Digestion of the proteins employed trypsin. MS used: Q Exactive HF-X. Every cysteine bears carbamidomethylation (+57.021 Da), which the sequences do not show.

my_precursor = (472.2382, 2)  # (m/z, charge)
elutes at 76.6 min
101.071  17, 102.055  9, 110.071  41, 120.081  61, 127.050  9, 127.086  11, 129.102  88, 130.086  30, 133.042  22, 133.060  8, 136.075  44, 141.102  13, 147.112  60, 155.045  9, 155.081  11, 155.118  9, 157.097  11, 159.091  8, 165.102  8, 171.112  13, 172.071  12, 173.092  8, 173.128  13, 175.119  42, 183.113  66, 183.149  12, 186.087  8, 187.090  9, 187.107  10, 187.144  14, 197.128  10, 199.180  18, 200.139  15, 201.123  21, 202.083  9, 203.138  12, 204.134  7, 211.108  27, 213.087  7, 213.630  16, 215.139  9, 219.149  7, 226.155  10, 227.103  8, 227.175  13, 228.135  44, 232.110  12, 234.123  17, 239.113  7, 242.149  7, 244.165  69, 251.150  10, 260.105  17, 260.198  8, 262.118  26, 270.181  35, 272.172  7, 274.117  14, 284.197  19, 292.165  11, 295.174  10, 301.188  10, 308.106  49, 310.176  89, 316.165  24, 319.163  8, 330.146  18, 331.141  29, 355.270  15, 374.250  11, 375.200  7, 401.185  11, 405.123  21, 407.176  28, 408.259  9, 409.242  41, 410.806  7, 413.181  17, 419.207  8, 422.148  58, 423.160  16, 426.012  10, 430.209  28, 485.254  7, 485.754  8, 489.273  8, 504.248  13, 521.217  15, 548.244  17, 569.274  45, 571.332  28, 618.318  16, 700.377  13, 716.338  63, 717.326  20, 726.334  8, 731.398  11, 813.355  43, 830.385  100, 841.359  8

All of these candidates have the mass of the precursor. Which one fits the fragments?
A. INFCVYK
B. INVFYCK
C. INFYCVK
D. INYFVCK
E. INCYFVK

The answer is A. Count of matched b and y ions: 8 for A, 4 for B, 6 for C, 4 for D and 4 for E.

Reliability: secure
Assignments: 120.081 (imm. F), 129.102 (y1-H2O), 130.086 (y1-NH3), 133.042 (imm. C(cam)), 136.075 (imm. Y), 147.112 (y1), 200.139 (a2), 211.108 (b2-NH3), 228.135 (b2), 292.165 (y2-H2O), 310.176 (y2), 375.200 (b3), 407.176 (int(FCV)), 409.242 (y3), 422.148 (int(NFC)), 521.217 (int(NFCV)), 569.274 (y4), 716.338 (y5), 813.355 (y6-NH3), 830.385 (y6)